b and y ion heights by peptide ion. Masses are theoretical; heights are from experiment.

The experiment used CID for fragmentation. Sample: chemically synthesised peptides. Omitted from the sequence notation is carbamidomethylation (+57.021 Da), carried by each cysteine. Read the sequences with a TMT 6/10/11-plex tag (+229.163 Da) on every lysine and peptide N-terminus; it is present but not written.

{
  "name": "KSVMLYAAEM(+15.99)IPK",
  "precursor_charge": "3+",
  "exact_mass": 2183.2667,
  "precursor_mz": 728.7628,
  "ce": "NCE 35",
  "productMz": [376.276, 387.268, 452.788, 473.328, 509.330, 586.413, 587.428, 590.862, 626.380, 661.899, 733.448, 799.938, 856.480, 862.491, 904.569, 933.528, 1004.565, 1017.653, 1167.628, 1180.716, 1251.754, 1322.791],
  "intensity": [8, 1, 5, 88, 11, 12, 3, 15, 42, 29, 1, 82, 100, 6, 3, 6, 3, 3, 1, 3, 3, 2],
  "annotation": ["y1+", "b3++", "b4++", "y2+", "b5++", "y3+", "b1+", "b6++", "b7++", "b8++", "y4+", "b10++", "b11++", "y5+", "b4+", "y6+", "y7+", "b5+", "y8+", "b6+", "b7+", "b8+"]
}

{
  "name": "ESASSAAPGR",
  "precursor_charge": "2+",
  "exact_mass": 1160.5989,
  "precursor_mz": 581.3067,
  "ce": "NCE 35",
  "productMz": [175.119, 329.193, 359.213, 400.230, 446.245, 471.267, 517.282, 558.299, 604.314, 645.331, 691.346, 716.369, 762.383, 803.401, 833.420, 930.473, 987.494],
  "intensity": [5, 18, 24, 8, 13, 8, 15, 18, 10, 17, 14, 15, 41, 50, 100, 1, 12],
  "annotation": ["y1+", "y3+", "b1+", "y4+", "b2+", "y5+", "b3+", "y6+", "b4+", "y7+", "b5+", "y8+", "b6+", "y9+", "b7+", "b8+", "b9+"]
}

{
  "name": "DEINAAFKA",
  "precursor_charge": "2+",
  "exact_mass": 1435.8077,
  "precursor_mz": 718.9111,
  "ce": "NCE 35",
  "productMz": [345.197, 447.313, 474.240, 587.324, 594.381, 665.418, 674.387, 701.367, 736.456, 772.404, 843.441, 850.498, 963.582, 990.509, 1092.625],
  "intensity": [23, 18, 41, 20, 28, 30, 100, 27, 16, 24, 29, 37, 30, 16, 18],
  "annotation": ["b1+", "y2+", "b2+", "b3+", "y3+", "y4+", "b8++", "b4+", "y5+", "b5+", "b6+", "y6+", "y7+", "b7+", "y8+"]
}

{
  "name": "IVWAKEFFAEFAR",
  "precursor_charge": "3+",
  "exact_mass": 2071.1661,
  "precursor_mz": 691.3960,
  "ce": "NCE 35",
  "productMz": [246.156, 343.254, 393.224, 442.323, 522.267, 528.852, 593.304, 628.402, 666.908, 699.439, 722.893, 740.373, 775.960, 815.933, 840.482, 865.467, 887.441, 914.016, 949.534, 1016.484, 1444.779],
  "intensity": [1, 20, 20, 16, 4, 22, 49, 11, 23, 6, 22, 48, 22, 53, 100, 92, 18, 15, 29, 8, 1],
  "annotation": ["y2+", "b1+", "y3+", "b2+", "y4+", "b5++", "y5+", "b3+", "b7++", "b4+", "y10++", "y6+", "b9++", "y11++", "b10++", "y12++", "y7+", "b11++", "b12++", "y8+", "y10+"]
}

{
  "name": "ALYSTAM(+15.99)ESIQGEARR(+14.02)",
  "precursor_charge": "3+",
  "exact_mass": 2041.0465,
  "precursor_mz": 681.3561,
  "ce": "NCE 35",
  "productMz": [208.640, 273.161, 301.207, 345.236, 365.701, 414.291, 416.273, 422.243, 465.759, 530.281, 545.315, 577.355, 602.337, 603.798, 639.317, 664.387, 689.841, 730.395, 733.357, 765.434, 814.888, 836.472, 843.480, 871.431, 927.467, 930.512, 983.507, 1059.554, 1112.550, 1199.582, 1206.590, 1312.666, 1378.674, 1440.724, 1626.788, 1628.770],
  "intensity": [16, 8, 28, 7, 11, 30, 19, 8, 100, 51, 10, 35, 43, 21, 30, 52, 5, 16, 15, 24, 18, 61, 10, 42, 87, 9, 14, 3, 19, 7, 15, 3, 1, 2, 3, 2],
  "annotation": ["y3++", "y4++", "b1+", "y2+", "y6++", "b2+", "y3+", "y7++", "y8++", "y9++", "y4+", "b3+", "y5+", "y10++", "y11++", "b4+", "y12++", "y6+", "y13++", "b5+", "y14++", "b6+", "y7+", "y15++", "b15++", "y8+", "b7+", "y9+", "b8+", "b9+", "y10+", "b10+", "y12+", "b11+", "b13+", "y14+"]
}